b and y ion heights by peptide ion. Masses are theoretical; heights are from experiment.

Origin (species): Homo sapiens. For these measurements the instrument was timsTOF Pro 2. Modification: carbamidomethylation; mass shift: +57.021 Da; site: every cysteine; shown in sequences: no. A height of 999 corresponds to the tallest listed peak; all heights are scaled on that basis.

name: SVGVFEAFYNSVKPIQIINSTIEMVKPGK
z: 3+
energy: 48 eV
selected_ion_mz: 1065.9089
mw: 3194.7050
|Peak m/z|Int.|Ion|
|:-:|:-:|:-:|
|343.20|817|b4|
|429.28|768|y4|
|602.32|999|y11++|
|619.31|183|b6|
|658.87|970|y12++|
|659.39|442|y6|
|690.35|480|b7|
|779.44|893|y14++|
|788.43|577|y7|
|837.41|567|b8|
|883.96|922|b16++|
|948.55|451|y17++|
|1000.48|817|b9|
|1002.57|720|y9|
|1098.62|634|y20++|
|1203.64|298|y11|
|1204.65|471|b22++|
|1289.21|836|y23++|
|1300.62|240|b12|
|1316.72|173|y12|
|1353.73|730|y24++|
|1384.22|730|b25++|
|1427.26|672|y25++|

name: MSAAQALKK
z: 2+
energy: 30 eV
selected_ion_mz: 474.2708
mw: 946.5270
|Peak m/z|Int.|Ion|
|:-:|:-:|:-:|
|275.21|305|y2|
|290.12|388|b3|
|388.29|383|y3|
|459.33|269|y4|
|489.21|47|b5|
|560.25|999|b6|
|587.39|259|y5|
|658.42|450|y6|
|673.33|228|b7|
|729.46|900|y7|
|816.49|595|y8|

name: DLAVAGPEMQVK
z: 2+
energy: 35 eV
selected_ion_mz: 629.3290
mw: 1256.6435
|Peak m/z|Int.|Ion|
|:-:|:-:|:-:|
|229.12|586|b2|
|300.16|992|b3|
|374.24|919|y3|
|399.22|586|b4|
|470.26|463|b5|
|505.28|637|y4|
|527.28|210|b6|
|624.34|550|b7|
|634.32|340|y5|
|731.38|528|y6|
|788.40|999|y7|
|859.43|927|y8|
|884.42|630|b9|
|958.50|275|y9|
|1029.54|659|y10|

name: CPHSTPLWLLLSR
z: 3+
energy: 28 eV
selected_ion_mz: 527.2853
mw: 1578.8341
|Peak m/z|Int.|Ion|
|:-:|:-:|:-:|
|375.24|590|y3|
|397.19|677|b7++|
|482.18|197|b4|
|488.32|999|y4|
|490.23|692|b8++|
|583.23|661|b5|
|601.40|181|y5|
|661.88|708|y11++|
|787.48|637|y6|
|793.37|928|b7|
|900.57|519|y7|
|979.45|527|b8|
|1092.53|142|b9|